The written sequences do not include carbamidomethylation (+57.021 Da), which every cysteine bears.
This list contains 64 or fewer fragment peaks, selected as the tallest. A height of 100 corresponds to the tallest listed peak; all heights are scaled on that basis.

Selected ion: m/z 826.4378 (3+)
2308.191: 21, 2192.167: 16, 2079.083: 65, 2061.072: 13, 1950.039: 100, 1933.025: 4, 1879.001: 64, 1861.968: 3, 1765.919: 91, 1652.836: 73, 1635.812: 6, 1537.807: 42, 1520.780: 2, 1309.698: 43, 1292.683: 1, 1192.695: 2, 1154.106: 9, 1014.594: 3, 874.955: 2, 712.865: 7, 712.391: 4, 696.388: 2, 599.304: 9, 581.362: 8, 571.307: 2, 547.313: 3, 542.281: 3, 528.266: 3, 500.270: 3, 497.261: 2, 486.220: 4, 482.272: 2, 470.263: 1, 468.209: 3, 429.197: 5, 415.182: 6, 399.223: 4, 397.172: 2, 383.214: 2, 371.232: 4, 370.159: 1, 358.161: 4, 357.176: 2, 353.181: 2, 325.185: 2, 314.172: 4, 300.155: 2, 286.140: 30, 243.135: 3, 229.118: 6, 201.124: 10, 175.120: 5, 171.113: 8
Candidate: GIDLEALLDLDSEQLRDVVHAR - high
Mass error: -0.2 ppm | Matched intensity: 90% | Bonds covered: 13 of 21 | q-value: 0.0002 | Measured neutral mass: 2476.292 Da | Order taken from the database: G1-I2, S12-E13, Q14-V19, H20-A21
Fragment annotation:
171.113  b2
175.120  y1
201.124  internal ID-CO
229.118  internal ID
243.135  internal LE
286.140  b3
314.172  internal LEA
358.161  internal DLE
371.232  a4
383.214  y3
399.223  b4
429.197  internal DLEA
500.270  a5
528.266  b5
547.313  y9++
571.307  a6
599.304  b6
712.391  b7
712.865  y12++
874.955  y15-NH3++
1154.106  y20++
1309.698  y11
1520.780  y13-NH3
1537.807  y13
1635.812  y14-NH3
1652.836  y14
1765.919  y15
1861.968  y16-NH3
1879.001  y16
1933.025  y17-NH3
1950.039  y17
2061.072  y18-H2O
2079.083  y18
2192.167  y19

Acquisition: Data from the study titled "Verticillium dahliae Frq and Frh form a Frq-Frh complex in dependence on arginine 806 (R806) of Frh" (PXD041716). Origin (species): Verticillium dahliae JR2. For digestion, trypsin was used. Mass spectrometer used: Q Exactive HF. Where isotope peaks gave a fragment's charge, it was converted to its singly charged m/z.